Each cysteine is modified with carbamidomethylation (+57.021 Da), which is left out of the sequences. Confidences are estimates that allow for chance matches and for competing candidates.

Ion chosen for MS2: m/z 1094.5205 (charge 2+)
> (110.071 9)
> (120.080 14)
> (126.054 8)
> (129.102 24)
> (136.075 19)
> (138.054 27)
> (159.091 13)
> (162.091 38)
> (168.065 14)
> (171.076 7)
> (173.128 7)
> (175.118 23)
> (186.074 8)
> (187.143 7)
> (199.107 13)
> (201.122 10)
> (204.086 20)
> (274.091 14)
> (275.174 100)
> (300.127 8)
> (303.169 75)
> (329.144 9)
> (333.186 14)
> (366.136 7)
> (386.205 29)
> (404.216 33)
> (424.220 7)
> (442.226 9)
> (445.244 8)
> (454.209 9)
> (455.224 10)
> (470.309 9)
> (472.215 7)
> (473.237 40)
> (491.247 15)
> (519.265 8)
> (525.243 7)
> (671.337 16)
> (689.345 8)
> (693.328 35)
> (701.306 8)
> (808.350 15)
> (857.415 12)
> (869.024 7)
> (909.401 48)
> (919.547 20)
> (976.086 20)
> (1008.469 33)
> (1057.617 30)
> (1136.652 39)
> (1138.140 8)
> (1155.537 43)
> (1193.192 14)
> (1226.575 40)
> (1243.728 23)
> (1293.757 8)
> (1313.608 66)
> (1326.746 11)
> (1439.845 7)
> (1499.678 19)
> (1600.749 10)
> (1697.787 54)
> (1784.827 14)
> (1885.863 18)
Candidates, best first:
#1 (+26)-IYTSPTWSAFVTDSSWSAR (prob. 85%)
Mods: an acetaldehyde adduct on the N-terminus
Monoisotopic mass: 2187.0273 Da
Precursor error: -0.4 ppm
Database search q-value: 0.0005
Source protein: Galectin-3-binding protein (LGALS3BP, Q08380)
Position in protein: 408-426
Protein's organism: Homo sapiens
Order not shown by the fragments: I1-Y2, P5-T6, S17-A18
Identified fragments: 120.080 imm(F) | 136.075 imm(Y) | 159.091 imm(W) | 173.128 internal VT-CO | 175.118 y1 | 199.107 internal PT | 201.122 internal VT | 275.174 a2 | 303.169 b2 | 333.186 y3 | 386.205 b3-H2O | 404.216 b3 | 472.215 internal SPTW | 473.237 b4-H2O | 491.247 b4 | 519.265 y4 | 671.337 b6-H2O | 689.345 b6 | 693.328 y6 | 808.350 y7 | 857.415 b7-H2O | 909.401 y8 | 1008.469 y9 | 1155.537 y10 | 1226.575 y11 | 1313.608 y12 | 1499.678 y13 | 1697.787 y15 | 1784.827 y16 | 1885.863 y17

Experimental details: In terms of species, the sample is from Homo sapiens. Sample conditions: strain: LN308 glioblastoma cell line; material: conditioned medium (secretome); medium: serum-free DMEM; extract: ethanol-precipitated proteins, tryptic digest. Enzyme: trypsin. Instrument: Q Exactive; fragmentation: HCD.